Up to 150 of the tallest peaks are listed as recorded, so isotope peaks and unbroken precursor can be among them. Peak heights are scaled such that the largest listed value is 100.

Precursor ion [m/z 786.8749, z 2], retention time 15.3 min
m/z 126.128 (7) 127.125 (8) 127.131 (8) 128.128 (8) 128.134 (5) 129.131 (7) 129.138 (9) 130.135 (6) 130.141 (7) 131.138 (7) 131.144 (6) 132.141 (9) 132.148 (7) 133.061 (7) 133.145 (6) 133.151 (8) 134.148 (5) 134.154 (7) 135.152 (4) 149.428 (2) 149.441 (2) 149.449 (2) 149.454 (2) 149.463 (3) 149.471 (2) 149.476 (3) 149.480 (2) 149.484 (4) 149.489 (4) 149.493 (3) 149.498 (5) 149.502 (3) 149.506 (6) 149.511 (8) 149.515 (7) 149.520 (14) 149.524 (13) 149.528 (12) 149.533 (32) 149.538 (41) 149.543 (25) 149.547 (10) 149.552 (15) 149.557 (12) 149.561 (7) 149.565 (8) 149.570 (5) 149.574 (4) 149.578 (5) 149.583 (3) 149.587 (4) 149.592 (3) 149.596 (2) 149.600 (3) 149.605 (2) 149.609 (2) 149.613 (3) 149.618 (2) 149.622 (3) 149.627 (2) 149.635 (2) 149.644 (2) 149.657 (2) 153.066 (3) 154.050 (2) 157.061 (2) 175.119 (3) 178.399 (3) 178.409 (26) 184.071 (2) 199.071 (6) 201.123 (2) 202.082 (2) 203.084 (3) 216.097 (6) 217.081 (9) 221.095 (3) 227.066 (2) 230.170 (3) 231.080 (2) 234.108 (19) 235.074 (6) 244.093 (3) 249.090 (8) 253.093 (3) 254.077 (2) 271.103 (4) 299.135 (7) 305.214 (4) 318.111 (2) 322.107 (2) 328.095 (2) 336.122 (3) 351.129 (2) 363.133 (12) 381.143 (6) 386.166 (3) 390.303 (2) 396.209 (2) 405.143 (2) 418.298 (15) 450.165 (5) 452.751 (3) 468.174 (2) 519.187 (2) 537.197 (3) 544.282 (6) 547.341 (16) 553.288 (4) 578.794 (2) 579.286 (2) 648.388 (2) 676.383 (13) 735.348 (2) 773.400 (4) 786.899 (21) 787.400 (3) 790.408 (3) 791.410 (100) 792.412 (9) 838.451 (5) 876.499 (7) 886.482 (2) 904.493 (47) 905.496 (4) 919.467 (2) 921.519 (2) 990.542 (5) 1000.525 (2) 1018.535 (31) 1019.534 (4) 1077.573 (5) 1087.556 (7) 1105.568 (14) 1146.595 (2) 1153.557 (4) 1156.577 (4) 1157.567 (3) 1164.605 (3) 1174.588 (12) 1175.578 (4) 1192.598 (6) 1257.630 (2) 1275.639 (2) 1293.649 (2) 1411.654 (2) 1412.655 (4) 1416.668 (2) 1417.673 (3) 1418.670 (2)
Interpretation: [TMTpro]-LEEDINSSM[Oxidation]TN (0.99)
PTMs: a TMTpro tag on the N-terminus and oxidation on M9
Formula: C57[13C]7H106N14[15N]2O27S
Bonds covered: 9 of 10
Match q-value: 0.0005
Protein match: Poly(rC)-binding protein 1 (PCBP1, Q15365)
Location: 79-89
Observed mass: 1571.735 Da
Termini: one end was not made by the enzyme
Residues the ladder does not order: T10-N11
Ion assignments:
126.128 tag reporter
127.125 tag reporter
127.131 tag reporter
128.128 tag reporter
128.134 tag reporter
129.131 tag reporter
129.138 tag reporter
130.135 tag reporter
130.141 tag reporter
131.138 tag reporter
131.144 tag reporter
132.141 tag reporter
132.148 tag reporter
133.145 tag reporter
133.151 tag reporter
134.148 tag reporter
134.154 tag reporter
135.152 tag reporter
184.071 internal NS-H2O
202.082 internal NS
216.097 y2-H2O
217.081 y2-NH3
221.095 internal M[Oxidation]T-CO
231.080 internal M[Oxidation]T-H2O
234.108 y2
235.074 internal SM[Oxidation]
249.090 internal M[Oxidation]T
305.214 cleaved tag
318.111 internal SM[Oxidation]T-H2O
322.107 internal SSM[Oxidation]
336.122 internal SM[Oxidation]T
363.133 y3-H2O
381.143 y3
390.303 a1
418.298 b1
450.165 y4-H2O
468.174 y4
537.197 y5-H2O
547.341 b2
648.388 a3
676.383 b3
773.400 b4-H2O
791.410 b4
792.412 b4 iso1
876.499 a5
886.482 b5-H2O
904.493 b5
905.496 b5 iso1
990.542 a6
1000.525 b6-H2O
1018.535 b6
1019.534 b6 iso1
1077.573 a7
1087.556 b7-H2O
1105.568 b7
1164.605 a8
1174.588 b8-H2O
1192.598 b8
1275.639 b9-CH4SO

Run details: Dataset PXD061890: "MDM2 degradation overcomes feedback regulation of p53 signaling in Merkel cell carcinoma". Sampled organism(s): Homo sapiens. The protease here was trypsin. MS2 spectra: HCD, acquired on Orbitrap Fusion Lumos.